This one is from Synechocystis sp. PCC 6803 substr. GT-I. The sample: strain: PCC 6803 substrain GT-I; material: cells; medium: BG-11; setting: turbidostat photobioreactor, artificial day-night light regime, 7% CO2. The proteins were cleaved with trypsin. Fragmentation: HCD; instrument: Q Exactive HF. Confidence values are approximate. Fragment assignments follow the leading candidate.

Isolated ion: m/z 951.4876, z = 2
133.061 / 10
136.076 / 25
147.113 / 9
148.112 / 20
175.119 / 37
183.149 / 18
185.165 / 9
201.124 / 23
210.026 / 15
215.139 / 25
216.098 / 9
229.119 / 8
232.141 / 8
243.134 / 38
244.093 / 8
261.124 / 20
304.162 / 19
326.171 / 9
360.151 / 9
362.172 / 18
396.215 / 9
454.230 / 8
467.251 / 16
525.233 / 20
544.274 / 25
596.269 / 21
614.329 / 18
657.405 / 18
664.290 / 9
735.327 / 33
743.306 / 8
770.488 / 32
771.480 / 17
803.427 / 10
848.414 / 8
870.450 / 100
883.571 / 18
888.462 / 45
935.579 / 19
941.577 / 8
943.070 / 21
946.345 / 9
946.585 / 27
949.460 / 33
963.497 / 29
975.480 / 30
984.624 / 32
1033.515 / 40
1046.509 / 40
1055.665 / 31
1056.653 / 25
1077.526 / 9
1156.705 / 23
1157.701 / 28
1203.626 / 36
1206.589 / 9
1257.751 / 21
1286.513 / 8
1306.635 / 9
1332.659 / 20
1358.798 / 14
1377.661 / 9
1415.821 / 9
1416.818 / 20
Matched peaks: 175.12 = y1 +R; 304.16 = y2 +E; 870.45 = y7; 1033.52 = y8 +Y; 1203.63 = y10 +GL; 1332.66 = y11 +E; 243.13 = b2 +EL; 215.14 = a2; 136.08 = Imm-Y
Rank 1: ELVDLEGLYPPQLMER
Match probability: 90%
Modifications: none; Chemical formula: C85H136N20O27S; Calculated mass: 1900.9605 Da; Intensity explained: 26%; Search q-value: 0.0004; Organism: Synechocystis sp.
Further peaks fit a co-eluting peptide: EIAGDGTTTATIIAQALVR, charge 2, m/z 951.02; its peaks: 657.41 = y6; 770.49 = y7; 883.57 = y8; 984.62 = y9; 1055.67 = y10; 1156.71 = y11; 1257.75 = y12; 1358.80 = y13; 1415.82 = y14